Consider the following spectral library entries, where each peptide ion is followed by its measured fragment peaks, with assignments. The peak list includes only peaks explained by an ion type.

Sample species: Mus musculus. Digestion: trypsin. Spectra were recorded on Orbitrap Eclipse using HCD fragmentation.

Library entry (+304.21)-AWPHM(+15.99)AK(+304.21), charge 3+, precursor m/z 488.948
(110.071;42) = H immonium
(159.092;11) = W immonium
(207.124;12) = internal-PH-CO
(235.119;17) = internal-PH
(305.215;23) = intact tag
(348.257;14) = a1
(371.730;8) = y4-CH4SO++
(376.252;100) = b1
(398.725;25) = b4++
(403.729;6) = y4++
(451.320;37) = y1
(467.615;10) = precursor-CH4SO+++
(522.357;40) = y2
(534.336;17) = a2
(562.331;100) = b2
(605.394;46) = y3-CH4SO
(659.384;5) = b3
(669.393;11) = y3
(742.452;10) = y4-CH4SO
(796.440;5) = b4
(806.451;3) = y4
(839.502;6) = y5-CH4SO
Confidence: 0.99

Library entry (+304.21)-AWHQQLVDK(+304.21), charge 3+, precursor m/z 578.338
(110.071;21) = H immonium
(257.124;8) = internal-QQ
(266.125;7) = internal-HQ
(305.215;15) = intact tag
(324.146;5) = internal-WH
(348.257;7) = a1
(350.199;48) = b3++
(376.252;49) = b1
(414.228;100) = b4++
(451.320;57) = y1
(469.744;13) = b5-NH3++
(478.257;83) = b5++
(508.807;4) = y6-H2O++
(526.287;5) = b6-NH3++
(534.336;13) = a2
(534.799;19) = b6++
(562.331;53) = b2
(566.347;70) = y2
(572.662;9) = precursor-NH3+++
(586.341;5) = y7++
(665.415;63) = y3
(671.395;26) = a3
(699.389;54) = b3
(778.499;32) = y4
(827.448;11) = b4
(889.532;12) = y5-NH3
(906.557;13) = y5
(955.506;7) = b5
(1017.588;5) = y6-NH3
(1034.613;4) = y6
Confidence: 0.99

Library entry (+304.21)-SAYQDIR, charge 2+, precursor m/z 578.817
(136.076;7) = Y immonium
(158.092;5) = y1-NH3
(175.119;25) = y1
(271.176;8) = y2-NH3
(288.203;100) = y2
(305.214;4) = intact tag
(386.202;2) = y3-NH3
(392.246;5) = b1
(403.229;2) = y3
(407.156;3) = internal-YQD
(445.271;1) = b2-H2O
(463.283;8) = b2
(531.287;2) = y4
(626.345;7) = b3
(694.353;2) = y5
(754.403;4) = b4
(852.412;2) = b5-NH3
(869.430;29) = b5
Confidence: 0.99

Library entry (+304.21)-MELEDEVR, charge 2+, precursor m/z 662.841
(158.092;16) = y1-NH3
(175.119;78) = y1
(257.161;13) = y2-NH3
(274.187;100) = y2
(305.214;35) = intact tag
(385.221;8) = y3-H2O
(403.230;83) = y3
(436.255;20) = b1
(487.203;6) = internal-ELED
(518.257;34) = y4
(565.298;42) = b2
(678.382;23) = b3
(760.384;20) = y6
(807.423;17) = b4
(889.427;10) = y7
(922.451;49) = b5
(1023.495;8) = a6
(1051.493;31) = b6
Confidence: 0.99